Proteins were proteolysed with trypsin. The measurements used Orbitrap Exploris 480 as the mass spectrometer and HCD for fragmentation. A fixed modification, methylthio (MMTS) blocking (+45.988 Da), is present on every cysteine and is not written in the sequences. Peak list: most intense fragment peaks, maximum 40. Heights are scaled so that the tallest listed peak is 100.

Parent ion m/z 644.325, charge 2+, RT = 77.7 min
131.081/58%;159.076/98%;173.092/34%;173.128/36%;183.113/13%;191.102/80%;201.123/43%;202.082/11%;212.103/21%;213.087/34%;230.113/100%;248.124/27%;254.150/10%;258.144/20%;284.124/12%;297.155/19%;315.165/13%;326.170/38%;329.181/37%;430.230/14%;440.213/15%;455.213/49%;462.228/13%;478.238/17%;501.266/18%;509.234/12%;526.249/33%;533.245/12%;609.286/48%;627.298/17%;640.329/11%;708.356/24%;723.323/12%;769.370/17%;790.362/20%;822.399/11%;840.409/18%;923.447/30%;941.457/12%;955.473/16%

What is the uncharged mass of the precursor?
The m/z less the proton mass (1.00728), all multiplied by 2, is 1286.635 Da.

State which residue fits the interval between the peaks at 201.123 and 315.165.
The two peaks differ by 114.042; this matches asparagine (N), residue mass 114.043.

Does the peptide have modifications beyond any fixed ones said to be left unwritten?
No reportable modification.

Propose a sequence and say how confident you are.
LSNPDLEATVGTA
Certainty: almost certain, 99%

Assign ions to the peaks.
* 131.081 = internal GT-CO
* 159.076 = internal GT
* 173.092 = y2-H2O
* 173.128 = a2
* 183.113 = b2-H2O
* 191.102 = y2
* 201.123 = b2
* 202.082 = internal SN
* 212.103 = internal NP
* 213.087 = internal PD
* 230.113 = y3-H2O
* 248.124 = y3
* 258.144 = internal TVG
* 297.155 = b3-H2O
* 315.165 = b3
* 326.170 = internal PDL
* 329.181 = y4-H2O
* 430.230 = y5-H2O
* 440.213 = internal NPDL
* 455.213 = internal PDLE
* 501.266 = y6-H2O
* 509.234 = b5-H2O
* 526.249 = internal PDLEA
* 627.298 = internal PDLEAT
* 640.329 = b6
* 769.370 = b7
* 822.399 = b8-H2O
* 840.409 = b8
* 923.447 = b9-H2O
* 941.457 = b9
* 955.473 = y10-H2O

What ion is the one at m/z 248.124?
The identity of the m/z 248.124 peak is y3: the last 3 residues (GTA), charge 1+.

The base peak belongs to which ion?
The ion at m/z 230.113 is y3-H2O, corresponding to the last 3 residues (GTA), charge 1+ after loss of water.

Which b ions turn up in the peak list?
b2, b3, b6, b7, b8 and b9.